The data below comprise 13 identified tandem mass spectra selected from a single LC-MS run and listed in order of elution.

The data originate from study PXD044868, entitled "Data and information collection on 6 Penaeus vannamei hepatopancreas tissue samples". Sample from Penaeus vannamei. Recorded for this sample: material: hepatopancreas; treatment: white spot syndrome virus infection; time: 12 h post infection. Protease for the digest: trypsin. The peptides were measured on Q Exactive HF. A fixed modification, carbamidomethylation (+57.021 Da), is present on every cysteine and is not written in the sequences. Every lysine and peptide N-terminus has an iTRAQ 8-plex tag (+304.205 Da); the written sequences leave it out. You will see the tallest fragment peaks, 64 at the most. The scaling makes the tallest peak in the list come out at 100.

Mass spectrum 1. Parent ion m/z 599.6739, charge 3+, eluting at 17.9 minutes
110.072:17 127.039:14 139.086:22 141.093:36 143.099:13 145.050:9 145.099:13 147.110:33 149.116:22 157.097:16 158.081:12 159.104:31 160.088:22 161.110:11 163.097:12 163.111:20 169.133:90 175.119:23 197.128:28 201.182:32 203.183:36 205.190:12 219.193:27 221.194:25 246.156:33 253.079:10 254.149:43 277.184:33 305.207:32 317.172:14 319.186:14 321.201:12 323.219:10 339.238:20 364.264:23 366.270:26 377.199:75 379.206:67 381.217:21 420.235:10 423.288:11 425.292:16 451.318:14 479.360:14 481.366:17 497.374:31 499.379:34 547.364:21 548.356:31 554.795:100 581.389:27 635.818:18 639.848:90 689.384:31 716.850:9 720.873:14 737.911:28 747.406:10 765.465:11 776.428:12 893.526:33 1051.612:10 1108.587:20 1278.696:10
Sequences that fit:
1. DKGIQTGQDAR 0.85
2. another sequence or form 0.15
Formula: C61[13C]14H129N23[15N]2O25
Cleavages seen: 3 of 10
Fragment annotation:
- y1, 175.119
- y2, 246.156
- b1, 420.235
- y10²⁺, 689.384
- b9²⁺, 776.428

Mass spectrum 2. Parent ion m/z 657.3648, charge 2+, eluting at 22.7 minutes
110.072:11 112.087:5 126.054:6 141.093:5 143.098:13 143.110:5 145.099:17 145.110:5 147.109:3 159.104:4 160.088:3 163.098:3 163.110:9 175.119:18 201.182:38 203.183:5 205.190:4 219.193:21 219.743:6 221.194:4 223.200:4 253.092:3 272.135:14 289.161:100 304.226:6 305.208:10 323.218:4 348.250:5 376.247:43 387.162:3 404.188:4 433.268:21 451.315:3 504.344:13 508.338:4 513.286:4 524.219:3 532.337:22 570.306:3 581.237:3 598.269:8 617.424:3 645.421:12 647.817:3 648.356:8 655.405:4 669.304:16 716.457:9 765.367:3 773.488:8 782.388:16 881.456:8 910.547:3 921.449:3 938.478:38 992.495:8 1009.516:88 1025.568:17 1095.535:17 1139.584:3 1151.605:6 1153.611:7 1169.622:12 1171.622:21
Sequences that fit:
1. AGVLAGHDNR 0.99
Formula: C48[13C]7H92N19[15N]O17
Cleavages seen: 9 of 9
Fragment annotation:
- H immonium, 110.072
- R-NH3 immonium, 112.087
- y1, 175.119
- int(HD), 253.092
- y2-NH3, 272.135
- y2, 289.161
- a1, 348.250
- b1, 376.247
- y3-NH3, 387.162
- y3, 404.188
- b2, 433.268
- a3, 504.344
- b8²⁺, 513.286
- y4-NH3, 524.219
- b3, 532.337
- b9²⁺, 570.306
- y5-NH3, 581.237
- y5, 598.269
- a4, 617.424
- b4, 645.421
- p-H2O²⁺, 648.356
- y6, 669.304
- b5, 716.457
- y7-NH3, 765.367
- b6, 773.488
- y7, 782.388
- y8, 881.456
- b7, 910.547
- y9-NH3, 921.449
- y9, 938.478
- b8, 1025.568

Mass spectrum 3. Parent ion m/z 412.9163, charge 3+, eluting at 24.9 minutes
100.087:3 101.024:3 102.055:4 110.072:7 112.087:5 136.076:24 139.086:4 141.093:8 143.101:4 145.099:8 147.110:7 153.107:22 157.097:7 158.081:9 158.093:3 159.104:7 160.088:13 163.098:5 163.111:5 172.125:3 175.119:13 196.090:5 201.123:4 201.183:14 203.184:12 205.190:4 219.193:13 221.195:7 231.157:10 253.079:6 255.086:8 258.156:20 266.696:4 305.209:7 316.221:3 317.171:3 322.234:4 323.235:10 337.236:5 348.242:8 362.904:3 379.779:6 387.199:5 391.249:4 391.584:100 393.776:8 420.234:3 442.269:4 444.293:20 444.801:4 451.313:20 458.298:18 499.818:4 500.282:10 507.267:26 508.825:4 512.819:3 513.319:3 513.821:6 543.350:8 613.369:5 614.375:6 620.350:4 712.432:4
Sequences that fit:
1. RVILEM(ox)R 0.90
Formula: C46[13C]7H97N16[15N]O14S
Cleavages seen: 5 of 6
Fragment annotation:
- E immonium, 102.055
- R-NH3 immonium, 112.087
- y1-NH3, 158.093
- y1, 175.119
- b1²⁺, 231.157
- y2-CH4SO, 258.156
- tag ion, 305.209
- b3²⁺, 337.236
- y3-CH4SO, 387.199
- p-CH4SO³⁺, 391.584
- b4²⁺, 393.776
- b5²⁺, 458.298
- y4-CH4SO, 500.282
- b2-NH3, 543.350
- y6-CH4SO, 712.432

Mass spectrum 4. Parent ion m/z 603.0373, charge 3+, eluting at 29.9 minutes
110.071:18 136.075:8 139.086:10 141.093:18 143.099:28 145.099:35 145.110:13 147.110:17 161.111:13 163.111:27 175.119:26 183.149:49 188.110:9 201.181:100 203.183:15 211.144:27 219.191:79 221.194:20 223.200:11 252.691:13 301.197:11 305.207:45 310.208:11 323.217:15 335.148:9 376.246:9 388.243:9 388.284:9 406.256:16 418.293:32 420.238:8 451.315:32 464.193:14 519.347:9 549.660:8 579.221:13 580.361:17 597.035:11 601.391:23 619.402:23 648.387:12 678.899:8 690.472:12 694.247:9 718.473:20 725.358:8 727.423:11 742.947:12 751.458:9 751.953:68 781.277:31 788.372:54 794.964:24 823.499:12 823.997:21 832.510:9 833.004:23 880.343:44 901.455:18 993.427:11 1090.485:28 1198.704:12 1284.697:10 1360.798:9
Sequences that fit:
1. TIEKFEK 0.90
Formula: C62[13C]21H139N18[15N]3O22
Cleavages seen: 6 of 6
Fragment annotation:
- b1, 406.256
- y1, 451.315
- b2, 519.347
- y2, 580.361
- p-H2O³⁺, 597.035
- b3, 648.387
- b6²⁺, 678.899
- y3, 727.423

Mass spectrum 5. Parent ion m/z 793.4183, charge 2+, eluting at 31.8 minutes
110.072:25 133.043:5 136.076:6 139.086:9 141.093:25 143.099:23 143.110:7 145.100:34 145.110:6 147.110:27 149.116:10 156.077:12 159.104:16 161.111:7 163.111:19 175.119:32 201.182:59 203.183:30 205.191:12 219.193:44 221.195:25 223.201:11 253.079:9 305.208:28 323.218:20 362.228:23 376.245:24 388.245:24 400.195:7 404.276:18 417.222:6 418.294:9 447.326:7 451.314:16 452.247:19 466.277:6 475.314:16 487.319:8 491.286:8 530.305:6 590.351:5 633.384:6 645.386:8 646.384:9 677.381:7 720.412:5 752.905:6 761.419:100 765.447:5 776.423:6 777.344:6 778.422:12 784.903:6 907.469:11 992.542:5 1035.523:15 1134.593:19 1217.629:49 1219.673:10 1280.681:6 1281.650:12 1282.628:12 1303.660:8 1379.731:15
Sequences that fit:
1. M(ox)VQETFINQR 0.90
Formula: C61[13C]7H112N19[15N]O21S
Cleavages seen: 8 of 9
Fragment annotation:
- y1, 175.119
- y3-NH3, 400.195
- y3, 417.222
- b1, 452.247
- b2-CH4SO, 487.319
- y4, 530.305
- y5, 677.381
- p-CH4SO²⁺, 761.419
- y6, 778.422
- p-NH3²⁺, 784.903
- y7, 907.469
- b6-CH4SO, 992.542
- y8, 1035.523
- y9, 1134.593
- b8-CH4SO, 1219.673

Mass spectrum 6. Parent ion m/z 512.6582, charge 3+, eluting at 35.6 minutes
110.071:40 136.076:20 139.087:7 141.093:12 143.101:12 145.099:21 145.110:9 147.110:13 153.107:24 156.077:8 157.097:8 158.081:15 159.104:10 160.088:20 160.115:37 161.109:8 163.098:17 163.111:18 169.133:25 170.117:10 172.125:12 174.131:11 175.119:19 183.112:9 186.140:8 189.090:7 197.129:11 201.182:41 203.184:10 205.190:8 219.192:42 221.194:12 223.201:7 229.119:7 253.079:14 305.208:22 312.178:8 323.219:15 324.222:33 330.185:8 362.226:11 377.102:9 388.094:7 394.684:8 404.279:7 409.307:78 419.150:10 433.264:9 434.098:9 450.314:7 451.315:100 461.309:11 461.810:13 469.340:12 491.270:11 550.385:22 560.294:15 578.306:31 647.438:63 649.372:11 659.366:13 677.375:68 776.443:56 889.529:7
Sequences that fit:
1. GESVVIPVK 0.99
Formula: C56[13C]14H122N16[15N]2O19
Cleavages seen: 7 of 8
Fragment annotation:
- y3²⁺, 324.222
- y1, 451.315
- b2, 491.270
- y2, 550.385
- b3-H2O, 560.294
- b3, 578.306
- y3, 647.438
- b4-H2O, 659.366
- b4, 677.375
- b5, 776.443
- b6, 889.529

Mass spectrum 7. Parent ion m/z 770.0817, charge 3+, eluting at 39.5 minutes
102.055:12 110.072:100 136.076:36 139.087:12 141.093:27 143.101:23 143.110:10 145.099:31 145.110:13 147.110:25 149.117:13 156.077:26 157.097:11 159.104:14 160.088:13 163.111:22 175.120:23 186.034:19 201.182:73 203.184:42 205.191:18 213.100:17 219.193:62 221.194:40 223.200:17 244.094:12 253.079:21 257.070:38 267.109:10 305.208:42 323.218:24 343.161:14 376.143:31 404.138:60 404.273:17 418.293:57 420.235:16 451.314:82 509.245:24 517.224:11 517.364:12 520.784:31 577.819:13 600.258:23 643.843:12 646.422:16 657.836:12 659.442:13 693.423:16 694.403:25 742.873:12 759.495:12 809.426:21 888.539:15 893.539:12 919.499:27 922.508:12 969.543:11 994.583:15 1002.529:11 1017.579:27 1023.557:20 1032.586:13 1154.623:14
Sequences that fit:
1. IVELEEHCTSLNQK 0.99
Formula: C85[13C]14H166N26[15N]2O32S
Cleavages seen: 10 of 13
Fragment annotation:
- E immonium, 102.055
- H immonium, 110.072
- b1, 418.293
- y1, 451.314
- b2, 517.364
- b7²⁺, 577.819
- b8²⁺, 657.836
- y3, 693.423
- b10-H2O²⁺, 742.873
- b4, 759.495
- b5, 888.539
- y5, 893.539
- y6, 994.583
- b6, 1017.579
- b7, 1154.623

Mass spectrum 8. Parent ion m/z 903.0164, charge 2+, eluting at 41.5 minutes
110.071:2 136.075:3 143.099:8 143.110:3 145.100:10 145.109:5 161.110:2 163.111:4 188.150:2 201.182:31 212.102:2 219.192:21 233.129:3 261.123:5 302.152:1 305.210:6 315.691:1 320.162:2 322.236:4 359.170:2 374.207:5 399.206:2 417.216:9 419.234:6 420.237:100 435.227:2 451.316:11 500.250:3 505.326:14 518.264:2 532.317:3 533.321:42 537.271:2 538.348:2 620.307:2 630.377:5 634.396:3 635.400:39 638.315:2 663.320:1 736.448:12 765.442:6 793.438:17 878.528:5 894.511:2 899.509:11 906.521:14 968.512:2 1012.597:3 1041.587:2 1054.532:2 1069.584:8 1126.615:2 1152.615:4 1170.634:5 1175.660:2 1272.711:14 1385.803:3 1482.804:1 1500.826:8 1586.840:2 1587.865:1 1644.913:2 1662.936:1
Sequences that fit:
1. DLPYIYTPSK 0.99
Formula: C71[13C]14H133N17[15N]2O23
Cleavages seen: 9 of 9
Fragment annotation:
- Y immonium, 136.075
- int(PY-CO), 233.129
- int(PY), 261.123
- tag ion, 305.210
- int(LPY), 374.207
- b1, 420.237
- y1, 451.316
- a2, 505.326
- b2, 533.321
- int(PYIY), 537.271
- y2, 538.348
- b3, 630.377
- y3, 635.400
- int(PYIYT), 638.315
- y4, 736.448
- a4, 765.442
- b4, 793.438
- a5, 878.528
- p-NH3²⁺, 894.511
- y5, 899.509
- b5, 906.521
- y6, 1012.597
- a6, 1041.587
- b6, 1069.584
- b7-H2O, 1152.615
- b7, 1170.634
- y7, 1175.660
- y8, 1272.711
- y9, 1385.803

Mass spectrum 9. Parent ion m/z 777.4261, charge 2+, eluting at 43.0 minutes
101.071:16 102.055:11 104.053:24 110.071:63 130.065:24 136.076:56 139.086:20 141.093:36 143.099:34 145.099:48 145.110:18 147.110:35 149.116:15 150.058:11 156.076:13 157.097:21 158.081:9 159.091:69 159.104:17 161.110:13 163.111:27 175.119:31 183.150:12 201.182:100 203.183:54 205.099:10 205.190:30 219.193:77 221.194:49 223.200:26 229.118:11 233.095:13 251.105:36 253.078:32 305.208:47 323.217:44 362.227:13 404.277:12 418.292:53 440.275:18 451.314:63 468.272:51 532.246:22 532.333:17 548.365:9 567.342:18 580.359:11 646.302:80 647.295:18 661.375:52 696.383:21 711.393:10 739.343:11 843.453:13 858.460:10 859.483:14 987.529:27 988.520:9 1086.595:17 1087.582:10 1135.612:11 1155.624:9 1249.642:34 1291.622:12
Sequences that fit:
1. YVEFMEK 0.99
Formula: C58[13C]14H112N14[15N]2O19S
Cleavages seen: 6 of 6
Fragment annotation:
- E immonium, 102.055
- M immonium, 104.053
- Y immonium, 136.076
- a1, 440.275
- y1, 451.314
- b1, 468.272
- b2, 567.342
- y2, 580.359
- b3, 696.383
- y3, 711.393
- b4, 843.453
- y4, 858.460
- y6, 1086.595

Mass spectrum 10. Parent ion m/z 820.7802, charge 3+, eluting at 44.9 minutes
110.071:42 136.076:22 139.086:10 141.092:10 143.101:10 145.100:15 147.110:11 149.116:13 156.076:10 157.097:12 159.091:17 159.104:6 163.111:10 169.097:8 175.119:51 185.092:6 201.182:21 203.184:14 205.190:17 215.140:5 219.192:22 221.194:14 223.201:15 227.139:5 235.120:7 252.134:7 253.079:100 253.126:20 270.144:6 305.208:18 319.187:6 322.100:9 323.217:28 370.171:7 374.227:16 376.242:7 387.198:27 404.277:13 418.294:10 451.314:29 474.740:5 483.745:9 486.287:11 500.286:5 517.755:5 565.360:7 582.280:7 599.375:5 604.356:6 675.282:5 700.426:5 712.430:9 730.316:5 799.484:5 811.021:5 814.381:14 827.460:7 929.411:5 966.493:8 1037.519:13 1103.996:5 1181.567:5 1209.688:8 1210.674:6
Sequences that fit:
1. VGM(ox)ATEGALTPATLDFNK 0.90
Formula: C94[13C]14H178N26[15N]2O34S
Cleavages seen: 8 of 17
Fragment annotation:
- b1, 404.277
- y1, 451.314
- y2, 565.360
- y3, 712.430
- y4, 827.460
- b7, 966.493
- b8, 1037.519
- y8, 1209.688

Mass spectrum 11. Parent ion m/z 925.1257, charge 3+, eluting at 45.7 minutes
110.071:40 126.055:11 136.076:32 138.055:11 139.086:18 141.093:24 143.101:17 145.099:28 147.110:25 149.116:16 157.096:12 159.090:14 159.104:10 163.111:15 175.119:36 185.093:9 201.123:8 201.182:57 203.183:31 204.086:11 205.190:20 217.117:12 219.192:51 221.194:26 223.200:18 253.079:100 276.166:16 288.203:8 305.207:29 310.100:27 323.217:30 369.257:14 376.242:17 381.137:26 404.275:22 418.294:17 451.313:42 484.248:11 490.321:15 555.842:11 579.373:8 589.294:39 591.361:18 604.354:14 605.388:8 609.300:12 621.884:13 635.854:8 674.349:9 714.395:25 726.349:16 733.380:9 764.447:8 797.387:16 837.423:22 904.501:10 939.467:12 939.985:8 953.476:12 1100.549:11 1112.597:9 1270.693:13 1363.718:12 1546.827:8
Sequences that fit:
1. KIEMAMDMDFGVAHPSETR 0.90
Formula: C105[13C]14H193N31[15N]2O36S3
Cleavages seen: 13 of 18
Fragment annotation:
- H immonium, 110.071
- y1, 175.119
- y2, 276.166
- b1²⁺, 369.257
- b3²⁺, 490.321
- b4²⁺, 555.842
- y5, 589.294
- b5²⁺, 591.361
- b7²⁺, 714.395
- y6, 726.349
- y7, 797.387
- b9²⁺, 837.423
- b11²⁺, 939.467
- y9, 953.476
- y10, 1100.549

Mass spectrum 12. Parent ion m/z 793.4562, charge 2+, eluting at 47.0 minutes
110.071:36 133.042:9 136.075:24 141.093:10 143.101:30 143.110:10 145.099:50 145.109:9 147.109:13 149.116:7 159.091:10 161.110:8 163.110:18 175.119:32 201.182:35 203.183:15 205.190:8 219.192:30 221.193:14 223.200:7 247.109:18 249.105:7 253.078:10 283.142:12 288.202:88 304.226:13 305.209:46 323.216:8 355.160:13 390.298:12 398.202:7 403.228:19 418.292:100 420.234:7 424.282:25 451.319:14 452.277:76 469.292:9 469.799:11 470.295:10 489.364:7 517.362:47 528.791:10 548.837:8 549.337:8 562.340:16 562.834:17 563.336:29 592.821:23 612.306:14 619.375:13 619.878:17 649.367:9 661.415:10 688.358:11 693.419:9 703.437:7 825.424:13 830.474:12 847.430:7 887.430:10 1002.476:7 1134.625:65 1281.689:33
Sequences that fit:
1. FPVLHGIDDLR 0.99
Formula: C66[13C]7H116N19[15N]O19
Cleavages seen: 7 of 10
Fragment annotation:
- H immonium, 110.071
- y1, 175.119
- y2, 288.202
- y3, 403.228
- a1, 424.282
- b1, 452.277
- b2, 549.337
- y6, 688.358
- y7, 825.424
- y10, 1134.625

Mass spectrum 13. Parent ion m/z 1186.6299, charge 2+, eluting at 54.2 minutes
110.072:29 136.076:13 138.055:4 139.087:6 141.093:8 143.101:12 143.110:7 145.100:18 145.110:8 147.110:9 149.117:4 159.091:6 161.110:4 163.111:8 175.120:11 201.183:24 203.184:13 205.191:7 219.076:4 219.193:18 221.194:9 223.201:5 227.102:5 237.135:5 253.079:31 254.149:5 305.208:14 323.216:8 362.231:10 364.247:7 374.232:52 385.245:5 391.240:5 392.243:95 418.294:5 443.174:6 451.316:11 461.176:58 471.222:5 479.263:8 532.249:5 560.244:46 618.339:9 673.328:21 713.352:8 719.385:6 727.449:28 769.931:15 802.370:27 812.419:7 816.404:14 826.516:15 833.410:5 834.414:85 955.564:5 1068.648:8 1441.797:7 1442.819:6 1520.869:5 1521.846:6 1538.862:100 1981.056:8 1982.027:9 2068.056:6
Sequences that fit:
1. SPETDPPFELEVPLGVVSR 0.99
Formula: C100[13C]7H170N25[15N]O34
Cleavages seen: 10 of 18
Fragment annotation:
- y1, 175.120
- int(PE), 227.102
- a1, 364.247
- b1, 392.243
- int(PPFE), 471.222
- b3, 618.339
- int(PPFELE), 713.352
- b4, 719.385
- y7, 727.449
- y14²⁺, 769.931
- b5-H2O, 816.404
- y8, 826.516
- b5, 834.414
- y9, 955.564
- y10, 1068.648
- y13, 1441.797
- y14-H2O, 1520.869
- y14-NH3, 1521.846
- y14, 1538.862
- y18, 1981.056